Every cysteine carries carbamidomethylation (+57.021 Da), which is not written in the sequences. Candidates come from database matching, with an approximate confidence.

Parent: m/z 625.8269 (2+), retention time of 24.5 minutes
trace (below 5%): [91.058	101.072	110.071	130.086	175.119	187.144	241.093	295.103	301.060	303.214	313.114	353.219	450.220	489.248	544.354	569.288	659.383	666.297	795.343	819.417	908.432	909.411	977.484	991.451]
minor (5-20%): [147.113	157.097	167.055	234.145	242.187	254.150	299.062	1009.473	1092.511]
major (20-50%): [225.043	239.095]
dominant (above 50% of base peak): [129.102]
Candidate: IKTLESESESK (high)
Calculated monoisotopic mass: 1249.6402 Da; Precursor mass error: -0.7 ppm; Bond coverage: 8 of 10; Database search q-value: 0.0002; Neutral mass: 1249.639 Da; Order not shown by the fragments: S6-E7, S8-E9
Peak assignments:
ion	m/z
y1-H2O	129.102
y1-NH3	130.086
y1	147.113
y2	234.145
b2	242.187
y4	450.220
y10++	569.288
y6	666.297
y7	795.343
y8	908.432
y9-H2O	991.451
y9	1009.473
Apparently also in the isolation window: GVDGTCDQIRK, 2+, precursor 624.80. Ions: b2 157.097, y2 303.214, y5 659.383, y6 819.417, y8 977.484, y9 1092.511

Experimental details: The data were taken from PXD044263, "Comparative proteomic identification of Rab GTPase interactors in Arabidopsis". The sample under study is from Arabidopsis thaliana. Recorded for this sample: strain: Col-0; material: roots; treatment: naphthyl acetic acid; dose: 5 µM; time: 3 days after treatment (17 days growth); medium: 0.3x Murashige and Skoog, 1% sucrose, liquid; extract: anti-GFP co-immunoprecipitation of crosslinked microsomes. Digest: trypsin. Recorded on Q Exactive.